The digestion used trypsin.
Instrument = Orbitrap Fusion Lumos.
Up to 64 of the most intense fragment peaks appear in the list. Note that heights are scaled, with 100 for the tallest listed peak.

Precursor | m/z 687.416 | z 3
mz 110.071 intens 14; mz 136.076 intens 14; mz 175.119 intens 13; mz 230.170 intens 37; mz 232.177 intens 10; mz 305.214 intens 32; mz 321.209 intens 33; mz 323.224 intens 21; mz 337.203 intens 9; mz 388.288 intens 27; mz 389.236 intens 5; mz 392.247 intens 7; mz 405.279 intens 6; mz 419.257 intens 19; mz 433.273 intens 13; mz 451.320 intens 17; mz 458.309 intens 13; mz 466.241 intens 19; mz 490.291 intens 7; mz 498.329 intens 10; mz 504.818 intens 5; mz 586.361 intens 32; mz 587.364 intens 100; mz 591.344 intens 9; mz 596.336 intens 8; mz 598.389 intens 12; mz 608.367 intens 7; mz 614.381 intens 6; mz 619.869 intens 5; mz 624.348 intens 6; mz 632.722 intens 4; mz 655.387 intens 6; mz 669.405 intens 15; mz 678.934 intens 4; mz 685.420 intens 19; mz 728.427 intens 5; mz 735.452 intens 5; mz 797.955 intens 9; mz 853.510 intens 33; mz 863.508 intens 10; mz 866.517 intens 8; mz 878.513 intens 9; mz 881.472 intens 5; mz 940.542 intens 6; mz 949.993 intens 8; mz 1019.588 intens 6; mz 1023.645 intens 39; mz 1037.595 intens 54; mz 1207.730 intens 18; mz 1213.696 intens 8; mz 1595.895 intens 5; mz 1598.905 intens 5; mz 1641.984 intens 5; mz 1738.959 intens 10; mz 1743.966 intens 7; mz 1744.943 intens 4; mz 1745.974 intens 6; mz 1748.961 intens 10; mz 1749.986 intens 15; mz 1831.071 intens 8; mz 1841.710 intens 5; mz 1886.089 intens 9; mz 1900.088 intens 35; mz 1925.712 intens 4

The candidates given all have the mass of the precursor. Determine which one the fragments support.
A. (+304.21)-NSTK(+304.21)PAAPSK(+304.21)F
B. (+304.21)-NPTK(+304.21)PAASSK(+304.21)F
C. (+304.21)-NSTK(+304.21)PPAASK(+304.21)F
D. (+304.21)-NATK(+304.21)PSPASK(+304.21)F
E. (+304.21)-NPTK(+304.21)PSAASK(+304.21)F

The peptide is (+304.21)-NATK(+304.21)PSPASK(+304.21)F (D).

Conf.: very strong
Peak assignments: 305.214 (tag ion); 419.257 (b1); 490.291 (b2); 591.344 (b3); 598.389 (y2); 685.420 (y3); 735.452 (y8++); 853.510 (y5); 940.542 (y6); 1019.588 (y7-H2O); 1023.645 (b4); 1037.595 (y7); 1207.730 (b6); 1641.984 (y10)